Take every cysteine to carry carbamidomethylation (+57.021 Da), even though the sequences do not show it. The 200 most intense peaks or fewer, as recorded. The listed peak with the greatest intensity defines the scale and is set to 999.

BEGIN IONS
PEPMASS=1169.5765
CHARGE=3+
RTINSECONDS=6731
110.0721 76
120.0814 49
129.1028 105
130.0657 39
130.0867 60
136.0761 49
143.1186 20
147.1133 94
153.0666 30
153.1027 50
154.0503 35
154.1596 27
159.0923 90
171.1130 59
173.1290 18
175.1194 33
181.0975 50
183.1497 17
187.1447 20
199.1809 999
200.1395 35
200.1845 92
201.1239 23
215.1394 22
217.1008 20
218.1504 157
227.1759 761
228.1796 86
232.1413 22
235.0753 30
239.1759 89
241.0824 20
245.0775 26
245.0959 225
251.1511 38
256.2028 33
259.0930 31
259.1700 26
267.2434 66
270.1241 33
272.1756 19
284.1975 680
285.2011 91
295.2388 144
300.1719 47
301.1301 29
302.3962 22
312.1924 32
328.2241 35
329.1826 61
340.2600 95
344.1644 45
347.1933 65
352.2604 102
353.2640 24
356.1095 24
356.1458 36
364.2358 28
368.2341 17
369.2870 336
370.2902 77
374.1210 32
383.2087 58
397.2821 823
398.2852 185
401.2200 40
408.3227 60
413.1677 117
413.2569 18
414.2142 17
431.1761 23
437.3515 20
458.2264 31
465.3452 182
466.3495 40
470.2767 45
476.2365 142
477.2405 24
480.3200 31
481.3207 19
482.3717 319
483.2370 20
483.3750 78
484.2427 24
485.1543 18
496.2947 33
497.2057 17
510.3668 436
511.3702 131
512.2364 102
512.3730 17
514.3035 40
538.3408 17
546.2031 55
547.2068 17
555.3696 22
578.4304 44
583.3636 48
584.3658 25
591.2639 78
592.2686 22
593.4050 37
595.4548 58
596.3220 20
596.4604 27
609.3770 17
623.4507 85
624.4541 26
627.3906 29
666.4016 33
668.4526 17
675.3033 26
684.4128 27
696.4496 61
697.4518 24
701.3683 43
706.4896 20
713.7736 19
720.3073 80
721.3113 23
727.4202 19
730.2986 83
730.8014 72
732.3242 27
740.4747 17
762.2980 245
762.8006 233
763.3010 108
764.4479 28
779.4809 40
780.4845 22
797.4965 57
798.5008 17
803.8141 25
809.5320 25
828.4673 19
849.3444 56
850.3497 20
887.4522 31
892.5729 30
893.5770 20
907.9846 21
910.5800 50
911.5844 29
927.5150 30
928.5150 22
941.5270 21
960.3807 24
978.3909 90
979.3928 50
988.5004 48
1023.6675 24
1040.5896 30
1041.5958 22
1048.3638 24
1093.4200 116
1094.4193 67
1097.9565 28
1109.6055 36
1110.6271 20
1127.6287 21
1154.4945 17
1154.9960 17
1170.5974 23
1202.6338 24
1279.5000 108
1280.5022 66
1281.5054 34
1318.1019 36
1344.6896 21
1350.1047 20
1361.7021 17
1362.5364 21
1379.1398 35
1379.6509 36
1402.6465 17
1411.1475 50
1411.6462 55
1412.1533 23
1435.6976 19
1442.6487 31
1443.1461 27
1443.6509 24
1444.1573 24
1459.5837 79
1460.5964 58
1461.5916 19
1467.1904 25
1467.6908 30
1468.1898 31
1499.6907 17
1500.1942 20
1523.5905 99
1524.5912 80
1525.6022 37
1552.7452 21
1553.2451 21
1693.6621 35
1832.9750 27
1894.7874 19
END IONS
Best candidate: LILGLIWTLILHYSISM[Oxidation]PM[Oxidation]WDEEEDEEAK - 99%
Modifications: oxidation on M17 and oxidation on M19 | Mass error: +1.1 ppm | Matched intensity: 74% | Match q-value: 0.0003 | Measured neutral mass: 3505.708 Da | Residues whose order the peaks leave open: I10-M17
Ions assigned:
- Imm-H, 110.07
- y1-H2O, 129.10
- y1-NH3, 130.09
- Imm-Y, 136.08
- internal LG-CO, 143.12
- y1, 147.11
- Imm-W, 159.09
- internal LG, 171.11
- internal TL-CO, 187.14
- a2, 199.18
- y2-H2O, 200.14
- a2 isotope, 200.18
- y2-NH3, 201.12
- internal TL, 215.14
- internal M[Oxidation]P-CO, 217.10
- y2, 218.15
- b2, 227.18
- b2 isotope, 228.18
- internal SM[Oxidation], 235.08
- internal EE-H2O, 241.08
- internal DE, 245.08
- internal M[Oxidation]P, 245.10
- internal LH, 251.15
- internal EE, 259.09
- internal IW-CO, 272.18
- internal ILG, 284.20
- internal ILG isotope, 285.20
- internal IW, 300.17
- internal HY, 301.13
- internal TLI, 328.22
- y3-H2O, 329.18
- b3, 340.26
- y3, 347.19
- internal DEE-H2O, 356.11
- internal ILH, 364.24
- a4, 369.29
- a4 isotope, 370.29
- internal DEE, 374.12
- internal IWT-H2O, 383.21
- b4, 397.28
- b4 isotope, 398.29
- internal IWT, 401.22
- internal LIW, 413.26
- internal LHY, 414.21
- internal PM[Oxidation]W, 431.18
- y4-H2O, 458.23
- internal GLIW, 470.28
- y4, 476.24
- y4 isotope, 477.24
- a5, 482.37
- a5 isotope, 483.38
- b5, 510.37
- b5 isotope, 511.37
- b5 2nd isotope, 512.37
- internal LIWT, 514.30
- internal PM[Oxidation]WD, 546.20
- internal PM[Oxidation]WD isotope, 547.21
- y5, 591.26
- y5 isotope, 592.27
- a6, 595.45
- a6 isotope, 596.46
- b6, 623.45
- b6 isotope, 624.45
- y11++, 713.77
- y6, 720.31
- y6 isotope, 721.31
- y12-CH4SO++, 730.30
- y12-CH4SO++ isotope, 730.80
- y12++, 762.30
- y12++ isotope, 762.80
- y12++ 2nd isotope, 763.30
- b7, 809.53
- y7, 849.34
- y7 isotope, 850.35
- b8-H2O, 892.57
- b8-H2O isotope, 893.58
- b8, 910.58
- b8 isotope, 911.58
- y8-H2O, 960.38
- y8, 978.39
- y8 isotope, 979.39
- b9, 1023.67
- y9, 1093.42
- y9 isotope, 1094.42
- y10, 1279.50
- y10 isotope, 1280.50
- y10 2nd isotope, 1281.51
- y11-CH4SO, 1362.54
- y23++, 1442.65
- y23++ isotope, 1443.15
- y23++ 2nd isotope, 1443.65
- y23++ 3rd isotope, 1444.16
- y12-CH4SO, 1459.58
- y12-CH4SO isotope, 1460.60
- y12-CH4SO 2nd isotope, 1461.59
- y12, 1523.59
- y12 isotope, 1524.59
- y12 2nd isotope, 1525.60
- y14-CH4SO, 1693.66

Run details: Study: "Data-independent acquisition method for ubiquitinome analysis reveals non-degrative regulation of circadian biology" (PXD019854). Sample origin: Homo sapiens. Experimental condition: strain: U2OS; material: cells; treatment: MG132 (proteasome inhibitor); dose: 10 µM; time: 4 h; medium: DMEM with 10% fetal bovine serum; extract: diGly (K-ε-GG) antibody enrichment; fraction: pool P2. Proteolysis: trypsin. Mass spectrometer: Q Exactive. Fragmentation method: HCD.